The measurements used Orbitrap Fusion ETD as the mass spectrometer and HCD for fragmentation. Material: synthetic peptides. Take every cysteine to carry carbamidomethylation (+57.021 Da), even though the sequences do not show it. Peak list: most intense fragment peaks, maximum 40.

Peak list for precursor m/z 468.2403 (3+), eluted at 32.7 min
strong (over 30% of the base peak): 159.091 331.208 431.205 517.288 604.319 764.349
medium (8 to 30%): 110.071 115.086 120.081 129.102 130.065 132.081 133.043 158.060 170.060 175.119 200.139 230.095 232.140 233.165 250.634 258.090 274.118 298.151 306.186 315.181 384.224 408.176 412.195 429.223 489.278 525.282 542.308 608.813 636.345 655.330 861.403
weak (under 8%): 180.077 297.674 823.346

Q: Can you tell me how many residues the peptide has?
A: A total of 11 residues.

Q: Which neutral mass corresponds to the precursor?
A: That works out to 1401.699 Da: (m/z − 1.00728) × 3.

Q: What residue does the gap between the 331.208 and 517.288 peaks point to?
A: Gap: 186.080 | Match: tryptophan (W) | Residue mass: 186.079

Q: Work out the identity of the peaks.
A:
175.119 → y1
232.140 → y2
331.208 → y3
517.288 → y4
604.319 → y5
764.349 → y6
861.403 → y7
431.205 → y7^2
608.813 → y10^2
315.181 → b2
429.223 → b3
542.308 → b4
250.634 → y4-17^2
298.151 → b2-17
412.195 → b3-17
525.282 → b4-17
230.095 → internal PC-28
258.090 → internal PC
274.118 → internal SW
133.043 → immonium C(cam)
159.091 → immonium W

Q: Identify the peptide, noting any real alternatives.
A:
1. WKNIPCSWVGR, 0.99

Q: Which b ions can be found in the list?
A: b2, b3 and b4.

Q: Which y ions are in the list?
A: y1, y2, y3, y4, y5, y6, y7 and y10.

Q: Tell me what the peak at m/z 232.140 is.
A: The peak at m/z 232.140 is assigned to y2, which represents the last 2 residues (GR), charge 1+.